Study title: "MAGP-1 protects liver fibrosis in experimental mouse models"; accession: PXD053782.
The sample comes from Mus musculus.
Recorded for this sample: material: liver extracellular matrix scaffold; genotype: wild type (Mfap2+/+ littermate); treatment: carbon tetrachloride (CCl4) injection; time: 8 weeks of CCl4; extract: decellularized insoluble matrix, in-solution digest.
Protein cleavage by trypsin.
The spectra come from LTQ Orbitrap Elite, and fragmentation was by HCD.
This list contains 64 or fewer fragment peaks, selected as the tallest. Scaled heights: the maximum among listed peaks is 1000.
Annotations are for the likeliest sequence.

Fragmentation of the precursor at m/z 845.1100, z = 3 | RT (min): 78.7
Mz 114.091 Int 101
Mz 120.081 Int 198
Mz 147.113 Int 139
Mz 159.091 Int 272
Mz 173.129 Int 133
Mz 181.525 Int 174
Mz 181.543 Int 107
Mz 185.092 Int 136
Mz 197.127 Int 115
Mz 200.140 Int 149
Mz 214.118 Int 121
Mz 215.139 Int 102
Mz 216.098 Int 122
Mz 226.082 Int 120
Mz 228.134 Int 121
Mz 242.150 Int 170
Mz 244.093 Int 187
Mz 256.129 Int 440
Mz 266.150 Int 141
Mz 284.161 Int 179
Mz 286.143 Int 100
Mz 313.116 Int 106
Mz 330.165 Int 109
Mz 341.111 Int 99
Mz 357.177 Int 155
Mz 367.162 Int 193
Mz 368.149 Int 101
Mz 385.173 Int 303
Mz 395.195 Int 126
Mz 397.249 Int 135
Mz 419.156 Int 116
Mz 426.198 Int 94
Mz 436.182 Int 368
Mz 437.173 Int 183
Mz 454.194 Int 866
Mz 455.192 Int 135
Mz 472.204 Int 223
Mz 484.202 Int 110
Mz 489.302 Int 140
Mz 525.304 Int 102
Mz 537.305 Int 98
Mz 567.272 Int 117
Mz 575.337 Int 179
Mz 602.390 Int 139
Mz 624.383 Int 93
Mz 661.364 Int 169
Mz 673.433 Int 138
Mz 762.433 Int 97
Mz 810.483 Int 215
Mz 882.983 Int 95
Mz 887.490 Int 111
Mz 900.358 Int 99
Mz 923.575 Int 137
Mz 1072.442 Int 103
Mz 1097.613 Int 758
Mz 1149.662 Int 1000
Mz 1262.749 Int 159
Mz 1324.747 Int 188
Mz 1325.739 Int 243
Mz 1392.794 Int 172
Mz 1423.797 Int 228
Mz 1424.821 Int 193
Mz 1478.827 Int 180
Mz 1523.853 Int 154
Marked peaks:
- 147.113: y(1) +K
- 489.302: y(5)
- 602.390: y(6) +L
- 673.433: y(7) +A
- 810.483: y(8) +H
- 923.575: y(9) +L
- 1149.662: y(11) +PE
- 575.337: y(11)(2+)
- 1262.749: y(12) +L
- 1478.827: y(14) +SE
- 256.129: b(2) +(+27.99)-IN
- 385.173: b(3) +E
- 472.204: b(4) +S
- 367.162: b(3)-18
- 368.149: b(3)-17
- 454.194: b(4)-18
- 567.272: b(5)-18
- 114.091: a(1)
- 228.134: a(2)
- 357.177: a(3)
- 197.127: int. LT-18
- 215.139: int. LT
- 216.098: int. NE-28
- 226.082: int. NE-18
- 242.150: int. AGL
- 244.093: int. NE
- 286.143: int. GDL
- 330.165: int. ESI
- 661.364: int. PELHAL
Top hit: (+27.99)-INESIGQGDLSELPELHALTAGLK
Assignment confidence: 85%
Mods: formylation on the N-terminus
Calculated mass: 2532.3071 Da
Bonds covered: 12 of 23
Measured neutral mass: 2532.308 Da